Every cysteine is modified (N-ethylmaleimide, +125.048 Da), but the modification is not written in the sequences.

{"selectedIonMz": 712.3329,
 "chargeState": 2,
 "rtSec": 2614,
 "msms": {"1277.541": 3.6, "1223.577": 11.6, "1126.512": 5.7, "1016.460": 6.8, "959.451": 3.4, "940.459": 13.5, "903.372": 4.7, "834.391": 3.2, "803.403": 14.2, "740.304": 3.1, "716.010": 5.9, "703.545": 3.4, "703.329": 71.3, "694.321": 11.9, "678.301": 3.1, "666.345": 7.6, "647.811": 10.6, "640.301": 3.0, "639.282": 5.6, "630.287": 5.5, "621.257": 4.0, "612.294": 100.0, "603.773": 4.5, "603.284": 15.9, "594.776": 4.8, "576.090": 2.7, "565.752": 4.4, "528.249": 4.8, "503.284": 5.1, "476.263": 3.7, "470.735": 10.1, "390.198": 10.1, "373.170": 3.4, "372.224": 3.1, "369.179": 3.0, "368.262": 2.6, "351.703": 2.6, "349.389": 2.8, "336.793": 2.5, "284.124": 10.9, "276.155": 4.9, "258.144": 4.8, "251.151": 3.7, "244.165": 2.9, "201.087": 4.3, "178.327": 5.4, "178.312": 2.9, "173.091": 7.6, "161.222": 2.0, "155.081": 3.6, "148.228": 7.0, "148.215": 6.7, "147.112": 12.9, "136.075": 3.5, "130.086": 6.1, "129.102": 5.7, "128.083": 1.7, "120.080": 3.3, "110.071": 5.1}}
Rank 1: EAPADHHYINEK 99%
Formula: C62H90N18O21 | Monoisotopic mass: 1422.6528 Da | Neutral mass: 1422.651 Da | Residues whose order the peaks leave open: P3-A4
Peak annotations: 110.071 -> imm H | 129.102 -> y1-H2O | 130.086 -> y1-NH3 | 136.075 -> imm Y | 147.112 -> y1 | 173.091 -> a2 | 201.087 -> b2 | 258.144 -> y2-H2O | 276.155 -> y2 | 284.124 -> int. PAD | 369.179 -> b4 | 373.170 -> y3-NH3 | 390.198 -> y3 | 470.735 -> y7++ | 503.284 -> y4 | 528.249 -> y8++ | 565.752 -> b10-H2O++ | 603.284 -> y10-H2O++ | 603.773 -> y10-NH3++ | 612.294 -> y10++ | 621.257 -> b6 | 639.282 -> b11++ | 647.811 -> y11++ | 666.345 -> y5 | 703.329 -> parent-H2O++ | 740.304 -> b7-H2O | 803.403 -> y6 | 903.372 -> b8-H2O | 940.459 -> y7 | 1016.460 -> b9-H2O | 1223.577 -> y10 | 1277.541 -> b11

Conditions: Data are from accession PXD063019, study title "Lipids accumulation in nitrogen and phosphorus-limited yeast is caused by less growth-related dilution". Species in the dataset: Yarrowia lipolytica and Rhodotorula toruloides. Experimental condition: strain: IFO0880; material: cells; method: label-free data-dependent acquisition, Orbitrap Fusion Lumos. Proteolytic enzyme: trypsin. Fragmentation used: HCD.